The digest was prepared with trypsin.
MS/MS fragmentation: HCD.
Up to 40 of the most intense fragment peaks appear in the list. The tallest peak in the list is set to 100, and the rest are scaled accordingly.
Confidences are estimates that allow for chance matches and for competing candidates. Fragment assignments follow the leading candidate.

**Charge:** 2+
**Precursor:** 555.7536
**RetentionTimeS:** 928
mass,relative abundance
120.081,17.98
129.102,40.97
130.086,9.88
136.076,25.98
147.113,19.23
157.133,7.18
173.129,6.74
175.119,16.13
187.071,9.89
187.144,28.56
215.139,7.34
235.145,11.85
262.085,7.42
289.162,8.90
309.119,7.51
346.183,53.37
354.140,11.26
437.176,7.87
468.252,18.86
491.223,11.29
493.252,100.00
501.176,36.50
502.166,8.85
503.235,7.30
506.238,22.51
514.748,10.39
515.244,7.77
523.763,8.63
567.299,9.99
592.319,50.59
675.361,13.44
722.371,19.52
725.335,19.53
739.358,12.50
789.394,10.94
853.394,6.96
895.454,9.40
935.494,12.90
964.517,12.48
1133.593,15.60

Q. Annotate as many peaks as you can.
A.
175.119 y1
289.162 y3
346.183 y4
493.252 y5
592.319 y6
739.358 y7
853.394 y8
187.071 b2
675.361 y7-CH4SO
354.140 b4-H2O
501.176 b5-H2O
262.085 internal NM[+15.9949]
120.081 F immonium

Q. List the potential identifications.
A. EGANM[+15.9949]VFGGGR, very strong

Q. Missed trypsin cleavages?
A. No.

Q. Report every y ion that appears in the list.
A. y1, y3, y4, y5, y6, y7 and y8.

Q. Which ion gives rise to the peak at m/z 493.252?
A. m/z 493.252 is identified as y5, representing the last 5 residues (FGGGR), charge 1+.